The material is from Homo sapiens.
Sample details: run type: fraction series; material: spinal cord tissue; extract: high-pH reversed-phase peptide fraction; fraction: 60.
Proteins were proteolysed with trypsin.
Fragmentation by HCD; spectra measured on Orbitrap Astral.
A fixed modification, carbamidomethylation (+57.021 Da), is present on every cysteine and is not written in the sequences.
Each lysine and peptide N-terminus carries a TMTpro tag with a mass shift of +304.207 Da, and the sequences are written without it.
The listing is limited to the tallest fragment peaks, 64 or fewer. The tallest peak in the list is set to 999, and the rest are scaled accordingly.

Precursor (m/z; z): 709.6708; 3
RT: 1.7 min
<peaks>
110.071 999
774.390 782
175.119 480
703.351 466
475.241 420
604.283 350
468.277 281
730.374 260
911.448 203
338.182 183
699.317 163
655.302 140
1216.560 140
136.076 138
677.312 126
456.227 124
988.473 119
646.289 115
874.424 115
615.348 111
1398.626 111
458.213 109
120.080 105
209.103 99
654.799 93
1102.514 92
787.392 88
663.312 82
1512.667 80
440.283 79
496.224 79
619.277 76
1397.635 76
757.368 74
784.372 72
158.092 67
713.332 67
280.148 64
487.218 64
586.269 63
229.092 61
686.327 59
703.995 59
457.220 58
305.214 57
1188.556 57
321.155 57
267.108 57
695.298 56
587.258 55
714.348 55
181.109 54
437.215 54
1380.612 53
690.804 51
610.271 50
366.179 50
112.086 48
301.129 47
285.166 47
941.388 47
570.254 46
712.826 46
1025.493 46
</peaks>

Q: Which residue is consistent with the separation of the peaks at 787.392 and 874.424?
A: Gap 87.032: serine (S), residue mass 87.032.

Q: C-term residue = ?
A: R, arginine.

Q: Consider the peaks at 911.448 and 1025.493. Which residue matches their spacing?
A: A residue mass of 114.043, that of asparagine (N), matches the observed gap of 114.045.

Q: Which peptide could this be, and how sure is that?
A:
1. YFDGSGGNNHAVEHYR: 99%

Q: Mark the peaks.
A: 110.071 -> H immonium | 774.390 -> y(6) | 175.119 -> y(1) | 703.351 -> y(5) | 475.241 -> y(3) | 604.283 -> y(4) | 468.277 -> b(1) | 730.374 -> b(3) | 911.448 -> y(7) | 338.182 -> y(2) | 699.317 -> y(13)++ | 1216.560 -> b(9) | 136.076 -> Y immonium | 677.312 -> b(10)++ | 456.227 -> y(7)++ | 988.473 -> b(7) | 874.424 -> b(5) | 615.348 -> b(2) | 458.213 -> y(3)-NH3 | 120.080 -> F immonium | 209.103 -> int. HA | 1102.514 -> b(8) | 787.392 -> b(4) | 1512.667 -> y(14) | 440.283 -> a(1) | 1397.635 -> y(13) | 757.368 -> y(6)-NH3 | 158.092 -> y(1)-NH3 | 713.332 -> b(11)++ isotope | 586.269 -> y(4)-H2O | 229.092 -> int. NN | 686.327 -> y(5)-NH3 | 703.995 -> prec-NH3+++ | 305.214 -> tag ion | 1188.556 -> a(9) | 321.155 -> y(2)-NH3 | 267.108 -> int. EH | 587.258 -> y(4)-NH3 | 181.109 -> int. HA-CO | 437.215 -> int. HAVE | 1380.612 -> y(13)-NH3 | 690.804 -> y(13)-NH3++ | 366.179 -> int. VEH | 112.086 -> R-NH3 immonium | 301.129 -> int. HY | 712.826 -> b(11)++ | 1025.493 -> y(8)

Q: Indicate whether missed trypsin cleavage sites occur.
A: Zero.

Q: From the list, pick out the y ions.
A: y1, y2, y3, y4, y5, y6, y7, y8, y13 and y14.

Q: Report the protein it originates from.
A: Ubiquitin carboxyl-terminal hydrolase 5 (USP5, P45974), residues 223 to 238.

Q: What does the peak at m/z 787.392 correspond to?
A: The annotation at m/z 787.392 is b(4), which stands for the first 4 residues (YFDG), charge 1+.